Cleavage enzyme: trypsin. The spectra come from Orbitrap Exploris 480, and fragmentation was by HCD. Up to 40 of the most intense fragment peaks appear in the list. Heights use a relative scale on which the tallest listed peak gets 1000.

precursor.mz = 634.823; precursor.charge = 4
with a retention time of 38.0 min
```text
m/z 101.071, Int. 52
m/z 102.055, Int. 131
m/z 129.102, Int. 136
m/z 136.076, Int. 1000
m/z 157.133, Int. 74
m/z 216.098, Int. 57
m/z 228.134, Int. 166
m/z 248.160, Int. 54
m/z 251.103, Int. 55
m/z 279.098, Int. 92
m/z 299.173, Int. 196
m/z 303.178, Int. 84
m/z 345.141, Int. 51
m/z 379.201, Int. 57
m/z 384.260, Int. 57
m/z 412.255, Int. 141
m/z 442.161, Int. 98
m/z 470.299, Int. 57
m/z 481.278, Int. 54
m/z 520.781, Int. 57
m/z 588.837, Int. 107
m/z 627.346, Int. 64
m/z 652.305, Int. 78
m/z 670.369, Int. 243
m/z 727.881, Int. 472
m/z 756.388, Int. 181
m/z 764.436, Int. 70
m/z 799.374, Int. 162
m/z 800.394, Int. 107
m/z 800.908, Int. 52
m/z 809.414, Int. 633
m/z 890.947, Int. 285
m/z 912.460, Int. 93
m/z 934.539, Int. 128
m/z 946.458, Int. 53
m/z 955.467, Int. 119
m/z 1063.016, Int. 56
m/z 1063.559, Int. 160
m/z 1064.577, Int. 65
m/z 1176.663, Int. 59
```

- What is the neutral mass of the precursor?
  That works out to 2535.263 Da: (m/z − 1.00728) × 4.

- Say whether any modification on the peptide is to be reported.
  No reportable modification.

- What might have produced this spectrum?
  VQAISQEYYDYLEGLKKEMTK
Confidence: 0.99

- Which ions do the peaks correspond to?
  101.071 imm Q
102.055 imm E
129.102 y1-H2O
136.076 imm Y
216.098 SQ internal
228.134 b2
248.160 y2
251.103 YD-CO internal
279.098 YD internal
299.173 b3
345.141 SQE internal
379.201 y3
384.260 a4
412.255 b4
442.161 YYD internal
481.278 b5-H2O
588.837 y10++
627.346 b6
670.369 y11++
727.881 y12++
756.388 b7
764.436 y6
800.908 y13-NH3++
809.414 y13++
890.947 y14++
934.539 y8
946.458 y15-H2O++
955.467 y15++
1063.016 y17++
1176.663 y10

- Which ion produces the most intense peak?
  Ion imm Y is the peak at m/z 136.076: the immonium ion of tyrosine.